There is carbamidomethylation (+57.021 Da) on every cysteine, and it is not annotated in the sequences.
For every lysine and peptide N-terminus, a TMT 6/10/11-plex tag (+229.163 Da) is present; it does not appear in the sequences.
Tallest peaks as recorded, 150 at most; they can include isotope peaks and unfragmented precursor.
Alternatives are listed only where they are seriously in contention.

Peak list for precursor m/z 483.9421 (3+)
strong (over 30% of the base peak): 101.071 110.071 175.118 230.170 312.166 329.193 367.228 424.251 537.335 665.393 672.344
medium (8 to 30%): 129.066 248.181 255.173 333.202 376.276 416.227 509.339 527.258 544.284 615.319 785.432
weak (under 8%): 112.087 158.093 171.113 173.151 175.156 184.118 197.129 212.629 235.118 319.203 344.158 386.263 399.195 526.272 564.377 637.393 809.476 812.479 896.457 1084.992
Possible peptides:
1) HGLQLGAQSPGR (prob. 0.99)
PTMs: only the fixed ones | Molecular formula: C59[13C]4H105N20[15N]O18 | Share of listed intensity explained: 89% | Cleavages seen: 10 of 11 | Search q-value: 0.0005 | Protein: Zinc finger protein 687 (ZNF687, Q8N1G0) | Species: Homo sapiens | Residues whose order the peaks leave open: P10-G11
Interpreted peaks:
- 101.07: immonium Q
- 110.07: immonium H
- 112.09: immonium R-17
- 129.07: GA internal
- 158.09: y1-17
- 171.11: GL internal
- 175.12: y1
- 184.12: b1^2+
- 212.63: b2^2+
- 230.17: intact tag
- 312.17: y3-17
- 329.19: y3
- 333.20: b4^2+
- 344.16: GAQS internal
- 367.23: b1
- 399.20: y4-17
- 416.23: y4
- 424.25: b2
- 509.34: a3
- 526.27: y5-18
- 527.26: y5-17
- 537.34: b3
- 544.28: y5
- 615.32: y6
- 665.39: b4
- 672.34: y7
- 785.43: y8
- 896.46: y9-17

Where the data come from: In terms of species, the sample is from Homo sapiens. Recorded for this sample: material: lysate mix of HEK293, K-562, HepG2 cells and placenta; method: kinobeads pull-down, TMT labelled. Enzyme: trypsin.